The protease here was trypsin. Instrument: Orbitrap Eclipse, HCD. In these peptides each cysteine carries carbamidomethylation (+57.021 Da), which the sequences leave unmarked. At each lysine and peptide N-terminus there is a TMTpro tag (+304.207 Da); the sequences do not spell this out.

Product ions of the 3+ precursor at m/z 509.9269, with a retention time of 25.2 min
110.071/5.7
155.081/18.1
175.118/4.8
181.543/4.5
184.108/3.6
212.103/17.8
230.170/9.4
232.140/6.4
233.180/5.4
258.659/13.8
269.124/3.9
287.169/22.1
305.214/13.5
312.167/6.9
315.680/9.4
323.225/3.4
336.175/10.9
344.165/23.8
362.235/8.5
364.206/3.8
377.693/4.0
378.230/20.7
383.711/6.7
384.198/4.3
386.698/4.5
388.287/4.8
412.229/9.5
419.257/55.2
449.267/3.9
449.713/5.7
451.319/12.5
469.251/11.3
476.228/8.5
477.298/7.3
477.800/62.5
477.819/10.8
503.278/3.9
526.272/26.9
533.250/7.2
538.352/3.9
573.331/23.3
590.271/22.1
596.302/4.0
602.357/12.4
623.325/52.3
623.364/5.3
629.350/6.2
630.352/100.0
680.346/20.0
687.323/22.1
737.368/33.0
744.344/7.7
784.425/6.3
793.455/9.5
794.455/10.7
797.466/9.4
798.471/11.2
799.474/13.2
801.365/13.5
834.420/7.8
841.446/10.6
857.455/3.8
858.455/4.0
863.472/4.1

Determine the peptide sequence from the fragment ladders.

Taking the precursor at m/z 509.9269 with its charge of 3+, we get a neutral mass of 1526.759 Da.

For the y series, read from the C-terminus and start from water plus a proton (19.018):
y1 175.118: +156.100 = R
y2 232.140: +57.022 = G
y4 476.228: +244.088 = possibly D + E, or M(+15.99) + P
y5 533.250: +57.022 = G
y6 590.271: +57.021 = G
y7 687.323: +97.052 = P
y8 744.344: +57.021 = G
y9 801.365: +57.021 = G
The gap from the last y ion to the whole peptide (MH+) is 726.40, which corresponds to a gap of unknown composition

Start at 1.007 (a proton) and follow the b series from the N-terminus:
b1 362.235: +361.228 = G with the terminal +304.21
b2 419.257: +57.022 = G
b4 573.331: +154.074 = possibly G + P
b5 630.352: +57.021 = G
b7 784.425: +154.073 = possibly G + P
b8 841.446: +57.021 = G

Across the two ladders, b 630.352 to the complement of y 801.365: 97.06 = P

These steps get as far as GG{154.074}GPGGPGG{244.088}GR, leaving the gaps open.

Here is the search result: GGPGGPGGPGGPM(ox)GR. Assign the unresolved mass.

PG accounts for the 154.074 gap (calc. 154.074).
PM(ox) accounts for the 244.088 gap (calc. 244.088).
Whole peptide: calculated 1526.758 Da, measured 1526.759.

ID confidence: 99%
Fragment assignments: 630.352 b5 | 419.257 b2 | 623.325 y7-CH4SO | 737.368 y9-CH4SO | 526.272 y6-CH4SO | 344.165 y7²⁺ | 573.331 b4 | 687.323 y7 | 590.271 y6 | 680.346 y8-CH4SO | 212.103 internal GPG | 801.365 y9 | 305.214 intact tag | 602.357 a5 | 469.251 y5-CH4SO | 841.446 b8 | 412.229 y4-CH4SO | 362.235 b1 | 476.228 y4 | 834.420 y10-CH4SO | 744.344 y8 | 533.250 y5 | 312.167 y7-CH4SO²⁺ | 232.140 y2 | 784.425 b7 | 449.713 y10²⁺ | 175.118 y1 | 269.124 internal GPGG